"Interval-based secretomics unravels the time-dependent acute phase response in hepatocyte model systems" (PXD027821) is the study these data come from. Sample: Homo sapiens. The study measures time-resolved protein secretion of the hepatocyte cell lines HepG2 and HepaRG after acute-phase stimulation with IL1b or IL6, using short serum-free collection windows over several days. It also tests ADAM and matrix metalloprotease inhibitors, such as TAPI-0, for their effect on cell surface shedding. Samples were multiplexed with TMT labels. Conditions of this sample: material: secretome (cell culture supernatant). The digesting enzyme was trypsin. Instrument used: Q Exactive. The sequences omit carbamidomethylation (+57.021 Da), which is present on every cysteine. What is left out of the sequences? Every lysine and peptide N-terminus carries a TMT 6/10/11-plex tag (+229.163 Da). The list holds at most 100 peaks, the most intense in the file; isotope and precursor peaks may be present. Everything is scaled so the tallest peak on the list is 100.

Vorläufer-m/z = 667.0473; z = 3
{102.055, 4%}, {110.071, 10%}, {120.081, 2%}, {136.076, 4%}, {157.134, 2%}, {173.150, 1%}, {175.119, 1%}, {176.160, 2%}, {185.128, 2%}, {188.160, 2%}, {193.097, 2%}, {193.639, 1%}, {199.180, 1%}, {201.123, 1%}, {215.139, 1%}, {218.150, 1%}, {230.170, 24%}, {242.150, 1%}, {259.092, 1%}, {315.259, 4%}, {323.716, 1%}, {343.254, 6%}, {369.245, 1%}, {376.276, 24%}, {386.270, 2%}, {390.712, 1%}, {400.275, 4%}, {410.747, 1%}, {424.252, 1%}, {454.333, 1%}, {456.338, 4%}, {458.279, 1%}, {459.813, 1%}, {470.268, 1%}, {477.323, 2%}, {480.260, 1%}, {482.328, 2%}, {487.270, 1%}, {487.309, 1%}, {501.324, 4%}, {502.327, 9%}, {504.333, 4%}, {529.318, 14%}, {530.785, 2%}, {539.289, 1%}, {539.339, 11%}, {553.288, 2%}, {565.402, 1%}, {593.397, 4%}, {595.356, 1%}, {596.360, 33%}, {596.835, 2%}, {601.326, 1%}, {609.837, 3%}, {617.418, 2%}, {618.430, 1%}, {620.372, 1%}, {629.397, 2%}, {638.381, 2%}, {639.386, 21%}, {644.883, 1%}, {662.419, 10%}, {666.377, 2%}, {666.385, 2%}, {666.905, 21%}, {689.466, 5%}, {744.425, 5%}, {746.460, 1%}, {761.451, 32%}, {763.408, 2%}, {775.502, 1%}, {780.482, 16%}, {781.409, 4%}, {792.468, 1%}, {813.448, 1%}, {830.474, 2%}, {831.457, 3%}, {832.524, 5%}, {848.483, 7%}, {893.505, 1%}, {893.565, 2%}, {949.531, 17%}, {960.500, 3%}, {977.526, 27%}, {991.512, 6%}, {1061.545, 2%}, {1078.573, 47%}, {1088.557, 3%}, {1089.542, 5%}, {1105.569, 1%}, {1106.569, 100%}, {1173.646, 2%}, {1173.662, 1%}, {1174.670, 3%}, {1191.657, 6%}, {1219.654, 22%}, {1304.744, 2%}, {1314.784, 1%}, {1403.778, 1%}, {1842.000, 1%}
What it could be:
* RIFDSEEILAGYK, 0.99
Modifications: only the fixed ones
Elemental formula: C86[13C]8H149N19[15N]2O26
Precursor mass error: +0.4 ppm
Source protein: Asparagine--tRNA ligase, cytoplasmic (NARS1, O43776)
Protein positions: 478-490
Peaks accounted for:
- 102.055: imm E
- 120.081: imm F
- 136.076: imm Y
- 157.134: int. LA-CO
- 185.128: int. LA
- 193.639: b1 2+
- 230.170: tag ion
- 242.150: int. LAG
- 259.092: int. EE
- 323.716: b3 2+
- 376.276: y1
- 386.270: b1
- 480.260: b6-H2O 2+
- 482.328: b2-NH3
- 539.339: y2
- 596.360: y3
- 601.326: b8-H2O 2+
- 618.430: a3
- 629.397: b3-NH3
- 744.425: b4-NH3
- 761.451: b4
- 780.482: y5
- 830.474: b5-H2O
- 831.457: b5-NH3
- 848.483: b5
- 893.565: y6
- 949.531: a6
- 960.500: b6-NH3
- 977.526: b6
- 1078.573: a7
- 1088.557: b7-H2O
- 1089.542: b7-NH3
- 1106.569: b7
- 1191.657: a8
- 1219.654: b8
- 1403.778: b10